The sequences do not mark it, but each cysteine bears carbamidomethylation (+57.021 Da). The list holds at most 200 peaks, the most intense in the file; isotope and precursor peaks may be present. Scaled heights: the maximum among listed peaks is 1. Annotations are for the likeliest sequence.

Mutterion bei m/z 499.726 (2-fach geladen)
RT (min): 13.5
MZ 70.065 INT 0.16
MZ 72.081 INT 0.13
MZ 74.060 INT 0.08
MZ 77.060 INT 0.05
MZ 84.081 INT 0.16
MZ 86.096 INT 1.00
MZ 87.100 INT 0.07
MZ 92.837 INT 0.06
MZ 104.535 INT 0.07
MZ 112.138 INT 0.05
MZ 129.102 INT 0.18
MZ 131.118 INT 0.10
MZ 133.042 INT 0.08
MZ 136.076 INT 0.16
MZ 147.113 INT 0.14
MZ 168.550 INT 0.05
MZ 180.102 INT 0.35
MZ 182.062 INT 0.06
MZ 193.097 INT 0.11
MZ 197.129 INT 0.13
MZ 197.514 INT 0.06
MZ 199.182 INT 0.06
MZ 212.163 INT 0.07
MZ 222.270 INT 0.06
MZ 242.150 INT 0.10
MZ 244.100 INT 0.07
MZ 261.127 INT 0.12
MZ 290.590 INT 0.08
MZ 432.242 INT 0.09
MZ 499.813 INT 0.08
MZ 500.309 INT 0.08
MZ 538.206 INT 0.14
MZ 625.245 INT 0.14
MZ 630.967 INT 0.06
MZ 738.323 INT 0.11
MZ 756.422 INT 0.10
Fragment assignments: 84.081 (imm(K-NH3)) | 86.096 (imm(L/I)) | 87.100 (imm(L/I) M+1) | 129.102 (y1-H2O) | 133.042 (imm(C(cam))) | 147.113 (y1) | 197.129 (b2-CH4SO) | 261.127 (b2) | 538.206 (y4) | 625.245 (y5) | 738.323 (y6)
Best hit: LM[Oxidation]LSACCK
Reliability: 99%
Other contenders: none
Modifications: oxidation on M2 | Molecular formula: C39H71N11O13S3 | Calculated monoisotopic mass: 997.4395 Da | Bond coverage: 4 of 7 | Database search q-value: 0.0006 | Measured neutral mass: 997.437 Da | Order not fixed by the main ion series: L1-M2, A5-C7

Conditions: The study sought Arabidopsis apoplastic proteases that cleave bacterial flagellin at the C-terminus of the flg22 epitope. Proteins secreted into submerged culture medium were separated by native two-dimensional electrophoresis, active gel pieces were found with a fluorescence-quenching substrate and identified by in-gel digestion proteomics. Flagellin digests made with medium from wild-type and subtilase mutant plants were compared, and the leaf apoplast proteome was compared with the submerged culture medium proteome. Conditions of this sample: organism: Arabidopsis thaliana; strain: Columbia; material: native 2D gel piece of submerged culture medium; genotype: wild type; medium: B5 liquid medium with 1% sucrose; extract: in-gel Lys-C/trypsin digest. Proteolysis: trypsin. Instrument: Q Exactive (fragmentation by HCD).